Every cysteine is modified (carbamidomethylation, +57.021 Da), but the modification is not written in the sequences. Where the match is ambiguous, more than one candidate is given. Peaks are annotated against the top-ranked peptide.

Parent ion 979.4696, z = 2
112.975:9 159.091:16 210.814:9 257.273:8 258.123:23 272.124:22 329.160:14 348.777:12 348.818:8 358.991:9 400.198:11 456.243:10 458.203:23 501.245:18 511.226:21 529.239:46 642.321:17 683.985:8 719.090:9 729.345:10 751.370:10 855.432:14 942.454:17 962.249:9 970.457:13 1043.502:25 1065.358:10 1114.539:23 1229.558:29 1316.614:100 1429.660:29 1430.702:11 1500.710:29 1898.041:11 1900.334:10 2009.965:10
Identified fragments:
855.432  y8
942.454  y9
1043.502  y10
1114.539  y11
1229.558  y12
1316.614  y13
1429.660  y14
1500.710  y15
272.124  b3
458.203  b4
529.239  b5
642.321  b6
729.345  b7
511.226  b5-H2O
501.245  a5
970.457  precursor-H2O++
258.123  int AW
329.160  int AAW
400.198  int AAWA
159.091  immonium W
Leading candidate: EAAWAISN(+0.98)ATSGGTHDQIK 0.99
Elemental formula: C83H128N24O31
Cleavages seen: 9 of 18
Observed mass: 1956.925 Da

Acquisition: Organism: Marchantia polymorpha. The study compares Marchantia polymorpha knock-down mutants of the FERONIA homolog (Mpfer-1) and the MARIS homolog (Mpmri-1) with wild-type Tak-1 and Tak-2 by transcriptomics and proteomics. It asks how these cell wall integrity components regulate defense and abscisic acid responses. Digestion of the proteins employed trypsin. Mass spectrometer Q Exactive Plus, fragmentation HCD.